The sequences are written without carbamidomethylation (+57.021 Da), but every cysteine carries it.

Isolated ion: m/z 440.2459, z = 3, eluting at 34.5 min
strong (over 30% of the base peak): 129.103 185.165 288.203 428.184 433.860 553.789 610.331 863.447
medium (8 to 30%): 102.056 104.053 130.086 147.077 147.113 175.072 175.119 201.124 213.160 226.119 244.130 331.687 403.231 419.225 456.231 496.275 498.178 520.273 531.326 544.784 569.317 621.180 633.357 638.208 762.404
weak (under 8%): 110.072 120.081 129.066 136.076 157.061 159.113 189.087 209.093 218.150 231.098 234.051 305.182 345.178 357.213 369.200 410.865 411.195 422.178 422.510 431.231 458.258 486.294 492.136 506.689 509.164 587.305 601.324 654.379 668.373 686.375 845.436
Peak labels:
147.113  y1 +K
218.150  y2 +A
305.182  y3 +S
419.225  y4 +N
520.273  y5 +T
633.357  y6 +I
762.404  y7 +E
863.447  y8 +T
496.275  y9 2+ +K
553.789  y10 2+ +D
610.331  y11 2+ +L
213.160  b2 +VL
686.375  b6
129.103  y1-H2O
130.086  y1-NH3
201.124  y2-NH3
845.436  y8-H2O
544.784  y10-H2O 2+
601.324  y11-H2O 2+
185.165  a2
345.178  int DKT
357.213  int LDK
458.258  int LDKT
102.056  immonium E
Candidate: VLDKTEITNSAK
P(correct): 0.99
Modified residues: none | Calculated monoisotopic mass: 1317.7140 Da | Share of listed intensity explained: 48% | Bond coverage: 11 of 11 | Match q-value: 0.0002 | Precursor neutral mass: 1317.716 Da | Residues whose order the peaks leave open: none

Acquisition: The study covers Caenorhabditis briggsae and Pristionchus pacificus. Conditions of this sample: material: whole animals (gravid adults); genotype: wild type; treatment: IgG control (rabbit IgG); time: adult; extract: immunoprecipitation. Enzymatic digestion was performed using trypsin. Tandem mass spectra were obtained on Q Exactive Plus by means of HCD fragmentation.